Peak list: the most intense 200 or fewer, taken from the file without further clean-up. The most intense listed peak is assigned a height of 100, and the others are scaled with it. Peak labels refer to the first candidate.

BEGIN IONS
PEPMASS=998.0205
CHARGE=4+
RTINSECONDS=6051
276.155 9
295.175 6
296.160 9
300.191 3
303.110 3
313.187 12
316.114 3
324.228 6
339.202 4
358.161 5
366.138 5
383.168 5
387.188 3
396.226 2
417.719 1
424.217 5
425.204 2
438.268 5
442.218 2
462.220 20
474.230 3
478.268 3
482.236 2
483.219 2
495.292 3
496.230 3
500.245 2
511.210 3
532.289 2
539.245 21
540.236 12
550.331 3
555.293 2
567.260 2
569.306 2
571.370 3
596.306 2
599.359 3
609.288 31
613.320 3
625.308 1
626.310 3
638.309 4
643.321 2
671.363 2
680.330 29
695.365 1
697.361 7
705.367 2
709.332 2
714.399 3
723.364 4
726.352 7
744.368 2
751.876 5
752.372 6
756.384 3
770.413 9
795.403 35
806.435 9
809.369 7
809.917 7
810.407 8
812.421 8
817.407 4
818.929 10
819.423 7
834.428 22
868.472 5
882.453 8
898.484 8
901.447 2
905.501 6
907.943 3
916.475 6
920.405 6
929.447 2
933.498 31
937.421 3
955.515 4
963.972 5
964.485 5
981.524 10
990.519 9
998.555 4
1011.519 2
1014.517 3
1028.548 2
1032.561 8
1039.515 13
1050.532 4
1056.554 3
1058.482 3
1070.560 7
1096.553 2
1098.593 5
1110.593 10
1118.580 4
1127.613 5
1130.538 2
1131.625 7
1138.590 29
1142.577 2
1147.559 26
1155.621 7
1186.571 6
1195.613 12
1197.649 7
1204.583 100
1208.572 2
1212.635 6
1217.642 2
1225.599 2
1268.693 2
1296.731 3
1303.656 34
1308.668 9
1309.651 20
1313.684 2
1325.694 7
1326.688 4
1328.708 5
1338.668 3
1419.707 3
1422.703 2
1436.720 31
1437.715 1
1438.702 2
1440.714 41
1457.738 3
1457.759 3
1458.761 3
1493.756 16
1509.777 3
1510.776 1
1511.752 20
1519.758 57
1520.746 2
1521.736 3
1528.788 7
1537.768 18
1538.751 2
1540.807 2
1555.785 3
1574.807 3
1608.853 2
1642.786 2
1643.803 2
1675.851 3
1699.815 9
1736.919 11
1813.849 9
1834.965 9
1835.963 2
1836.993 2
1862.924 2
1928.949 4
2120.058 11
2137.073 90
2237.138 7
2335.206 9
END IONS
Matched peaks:
276.155 → y2 +EK
462.220 → y4 +GE
609.288 → y5 +F
680.330 → y6 +A
809.369 → y7 +E
937.421 → y8 +Q
1147.559 → y10 +PL
1204.583 → y11 +G
1303.656 → y12 +V
1440.714 → y13 +H
1511.752 → y14 +A
756.384 → y14^2
1642.786 → y15 +M
1699.815 → y16 +G
1813.849 → y17 +N
963.972 → y18^2 +L
2137.073 → y20 +PL
1118.580 → y21^2 +V
2335.206 → y22 +V
1217.642 → y23^2 +V
1540.807 → y29^2
313.187 → b3 +QAI
812.421 → b7
1056.554 → b9 +PF
1155.621 → b10 +V
1212.635 → b11 +G
1555.785 → b14 +NQT
1127.613 → b32^3
1195.613 → b34^3 +FG
387.188 → y3-H2O
920.405 → y8-NH3
1130.538 → y10-NH3
1186.571 → y11-H2O
643.321 → y12-H2O^2
1422.703 → y13-H2O
1493.756 → y14-H2O
1011.519 → y19-H2O^2
2120.058 → y20-NH3
295.175 → b3-H2O
296.160 → b3-NH3
424.217 → b4-H2O
425.204 → b4-NH3
539.245 → b5-H2O
540.236 → b5-NH3
638.309 → b6-H2O
795.403 → b7-NH3
1039.515 → b9-NH3
1138.590 → b10-NH3
569.306 → b10-H2O^2
1308.668 → b12-H2O
1309.651 → b12-NH3
1436.720 → b13-H2O
1537.768 → b14-H2O
1538.751 → b14-NH3
818.929 → b15-H2O^2
1736.919 → b16-NH3
868.472 → b16-H2O^2
1834.965 → b17-H2O
1028.548 → a9
300.191 → int(TVV)
303.110 → int(NGM)
316.114 → int(GEE)
324.228 → int(PLL)
339.202 → int(PLQ)
358.161 → int(IED)
396.226 → int(GPLQ)
438.268 → int(PLLN)
495.292 → int(PLLNG)
500.245 → int(EDVR)
819.423 → b15-H2O^2 M+1
1437.715 → b13-H2O M+1
1643.803 → y15 M+1
1835.963 → b17-H2O M+1
Plausible peptides: {"QAIEDVRPFVGNQTVVVPLLNGMAHVGPLQEAFGEEK": "99%"}
Modified residues: none
Elemental formula: C178H282N48O54S
Matched intensity: 66%
Bond coverage: 26 of 36
Protein match: 2-dehydropantoate 2-reductase (BG04_4307, A0A0B6AL37)
Protein positions: 82-118
Neutral mass: 3988.053 Da
Order taken from the database: Q1-I3, E4-R7, N12-T14, P18-L19, P28-L29, E36-K37

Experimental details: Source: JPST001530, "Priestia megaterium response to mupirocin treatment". Sample from Priestia megaterium NBRC 15308 = ATCC 14581. Proteomic analysis of Priestia megaterium cells on a Q Exactive mass spectrometer. Conditions of this sample: strain: NBRC 15308 (ATCC 14581). Protein cleavage by trypsin. Run on Q Exactive.